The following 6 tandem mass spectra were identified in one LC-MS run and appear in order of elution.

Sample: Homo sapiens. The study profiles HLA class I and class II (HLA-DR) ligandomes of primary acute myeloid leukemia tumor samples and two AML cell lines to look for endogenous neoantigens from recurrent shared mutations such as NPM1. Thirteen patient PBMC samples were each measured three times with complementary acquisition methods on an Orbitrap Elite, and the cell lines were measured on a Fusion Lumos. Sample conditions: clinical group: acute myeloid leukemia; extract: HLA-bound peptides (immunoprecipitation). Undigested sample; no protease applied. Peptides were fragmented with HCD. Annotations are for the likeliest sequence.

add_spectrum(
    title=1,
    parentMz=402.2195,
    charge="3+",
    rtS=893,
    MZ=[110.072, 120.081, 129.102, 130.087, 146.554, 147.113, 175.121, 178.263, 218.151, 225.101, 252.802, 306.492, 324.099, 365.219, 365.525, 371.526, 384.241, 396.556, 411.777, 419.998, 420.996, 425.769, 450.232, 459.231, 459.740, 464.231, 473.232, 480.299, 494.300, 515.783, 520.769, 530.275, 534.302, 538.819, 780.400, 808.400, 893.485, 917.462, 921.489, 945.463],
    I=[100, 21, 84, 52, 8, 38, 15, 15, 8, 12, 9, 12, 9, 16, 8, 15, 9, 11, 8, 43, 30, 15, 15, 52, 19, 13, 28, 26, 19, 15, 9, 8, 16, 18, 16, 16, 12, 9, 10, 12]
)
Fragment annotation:
  147.113 y1
  494.300 y4
  534.302 y9 2+
  225.101 b2
  945.463 b8
  473.232 b8 2+
  129.102 y1-H2O
  130.087 y1-NH3
  464.231 b8-H2O 2+
  520.769 b9-H2O 2+
  917.462 a8
  110.072 imm(H)
  120.081 imm(F)
First choice: HSKSRDSFLK (confidence 0.99)
Backbone bonds with an ion: 5 of 9 | Source protein: Large ribosomal subunit protein eL21 (RPL21, P46778) | Protein's organism: Homo sapiens

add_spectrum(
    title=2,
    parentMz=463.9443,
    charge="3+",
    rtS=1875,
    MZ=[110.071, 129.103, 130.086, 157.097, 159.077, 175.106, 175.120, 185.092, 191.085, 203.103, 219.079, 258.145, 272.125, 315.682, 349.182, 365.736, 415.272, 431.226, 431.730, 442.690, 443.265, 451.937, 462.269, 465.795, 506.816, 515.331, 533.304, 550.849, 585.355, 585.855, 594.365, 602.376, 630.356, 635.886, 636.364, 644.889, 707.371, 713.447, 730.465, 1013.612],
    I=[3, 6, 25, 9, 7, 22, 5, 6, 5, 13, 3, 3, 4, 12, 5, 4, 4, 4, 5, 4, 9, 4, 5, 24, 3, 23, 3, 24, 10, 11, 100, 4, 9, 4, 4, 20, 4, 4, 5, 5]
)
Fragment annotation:
  175.120 y1
  602.376 y5
  730.465 y6
  365.736 y6 2+
  415.272 y7 2+
  465.795 y8 2+
  515.331 y9 2+
  550.849 y10 2+
  594.365 y11 2+
  644.889 y12 2+
  203.103 b2
  713.447 y6-NH3
  506.816 y9-NH3 2+
  585.855 y11-NH3 2+
  635.886 y12-H2O 2+
  185.092 b2-H2O
  272.125 b3-H2O
  175.106 a2
  159.077 SA internal
  258.145 SAV internal
First choice: TTSAVTVKSAIRR (confidence 0.99)
Backbone bonds with an ion: 9 of 12 | Source protein: Large ribosomal subunit protein eL43 (RPL37A, P61513) | Protein's organism: Homo sapiens

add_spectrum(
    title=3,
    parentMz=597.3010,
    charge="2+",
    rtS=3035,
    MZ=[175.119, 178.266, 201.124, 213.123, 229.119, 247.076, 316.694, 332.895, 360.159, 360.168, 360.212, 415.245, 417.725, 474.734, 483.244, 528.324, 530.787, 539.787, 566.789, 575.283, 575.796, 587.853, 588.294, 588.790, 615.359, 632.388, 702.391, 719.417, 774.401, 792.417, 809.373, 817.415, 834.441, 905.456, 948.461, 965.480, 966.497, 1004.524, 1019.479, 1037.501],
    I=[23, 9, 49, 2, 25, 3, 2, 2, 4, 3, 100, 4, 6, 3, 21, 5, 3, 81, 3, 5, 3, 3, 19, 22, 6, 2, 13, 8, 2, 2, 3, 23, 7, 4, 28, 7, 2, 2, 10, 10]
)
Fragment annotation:
  175.119 y1
  632.388 y5
  316.694 y5 2+
  719.417 y6
  360.212 y6 2+
  834.441 y7
  417.725 y7 2+
  965.480 y8
  483.244 y8 2+
  539.787 y9 2+
  229.119 b2
  360.159 b3
  1019.479 b9
  415.245 y3-NH3
  528.324 y4-NH3
  615.359 y5-NH3
  702.391 y6-NH3
  817.415 y7-NH3
  948.461 y8-NH3
  474.734 y8-NH3 2+
  530.787 y9-H2O 2+
  201.124 a2
  588.294 precursor-H2O 2+
  588.790 precursor-NH3 2+
  247.076 MD internal
First choice: DIMDSSLTRR (confidence 0.99)
Backbone bonds with an ion: 6 of 9 | Source protein: Farnesyl pyrophosphate synthase (FDPS, P14324) | Protein's organism: Homo sapiens

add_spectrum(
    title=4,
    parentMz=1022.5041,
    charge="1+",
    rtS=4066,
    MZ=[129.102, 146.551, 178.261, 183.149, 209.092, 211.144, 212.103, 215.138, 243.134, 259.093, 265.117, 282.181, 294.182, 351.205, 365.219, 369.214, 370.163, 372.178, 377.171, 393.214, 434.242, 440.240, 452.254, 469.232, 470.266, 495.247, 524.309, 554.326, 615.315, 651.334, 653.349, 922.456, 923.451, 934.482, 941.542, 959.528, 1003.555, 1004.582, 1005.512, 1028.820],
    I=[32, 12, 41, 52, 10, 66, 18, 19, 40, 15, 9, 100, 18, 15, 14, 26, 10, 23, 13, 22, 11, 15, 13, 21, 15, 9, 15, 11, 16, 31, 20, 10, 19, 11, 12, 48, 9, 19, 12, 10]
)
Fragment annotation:
  370.163 y3
  651.334 y6
  243.134 b2
  372.178 b3
  469.232 b4
  653.349 b6
  265.117 y2-H2O
  215.138 a2
First choice: LEEPLASTY (confidence 0.98)
Backbone bonds with an ion: 4 of 8 | Source protein: Ras GTPase-activating-like protein IQGAP1 (IQGAP1, P46940) | Protein's organism: Homo sapiens

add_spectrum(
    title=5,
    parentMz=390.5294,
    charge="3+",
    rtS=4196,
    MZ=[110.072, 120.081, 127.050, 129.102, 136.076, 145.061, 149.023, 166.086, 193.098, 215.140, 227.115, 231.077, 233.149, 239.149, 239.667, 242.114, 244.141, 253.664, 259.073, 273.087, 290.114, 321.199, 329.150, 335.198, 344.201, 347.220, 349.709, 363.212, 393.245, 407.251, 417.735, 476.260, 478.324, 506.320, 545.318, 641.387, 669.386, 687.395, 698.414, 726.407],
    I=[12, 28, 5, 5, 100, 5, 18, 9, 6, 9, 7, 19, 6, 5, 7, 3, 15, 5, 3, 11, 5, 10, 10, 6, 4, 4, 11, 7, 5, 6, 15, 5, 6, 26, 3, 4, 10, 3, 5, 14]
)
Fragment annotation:
  166.086 y1
  329.150 y2
  417.735 y6 2+
  145.061 a2
  407.251 RIH internal
  476.260 GYVR internal
  506.320 VRIH internal
  110.072 imm(H)
  120.081 imm(F)
  136.076 imm(Y)
First choice: DGYVRIHYF (confidence 0.90)
Backbone bonds with an ion: 3 of 8 | Source protein: Eukaryotic translation initiation factor 3 subunit I (EIF3I, Q13347) | Protein's organism: Homo sapiens

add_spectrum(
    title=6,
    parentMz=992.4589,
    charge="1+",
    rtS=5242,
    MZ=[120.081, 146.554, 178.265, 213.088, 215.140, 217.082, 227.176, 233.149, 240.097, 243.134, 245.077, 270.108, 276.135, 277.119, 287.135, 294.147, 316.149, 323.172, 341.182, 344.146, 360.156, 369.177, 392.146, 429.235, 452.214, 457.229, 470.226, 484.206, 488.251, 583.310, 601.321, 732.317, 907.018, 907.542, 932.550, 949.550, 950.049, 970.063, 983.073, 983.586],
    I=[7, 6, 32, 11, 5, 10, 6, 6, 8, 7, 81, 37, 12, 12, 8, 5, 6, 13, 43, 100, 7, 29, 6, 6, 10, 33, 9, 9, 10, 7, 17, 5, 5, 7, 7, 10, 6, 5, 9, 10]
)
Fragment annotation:
  233.149 y2
  601.321 y6
  245.077 b2
  392.146 b3
  215.140 y2-H2O
  583.310 y6-H2O
  217.082 a2
  270.108 PDG internal
  360.156 FPD internal
  369.177 PDGV internal
  470.226 PDGVT internal
  120.081 imm(F)
First choice: DEFPDGVTL (confidence 0.90)
Backbone bonds with an ion: 3 of 8 | Source protein: Bromodomain adjacent to zinc finger domain protein 1A (BAZ1A, Q9NRL2) | Protein's organism: Homo sapiens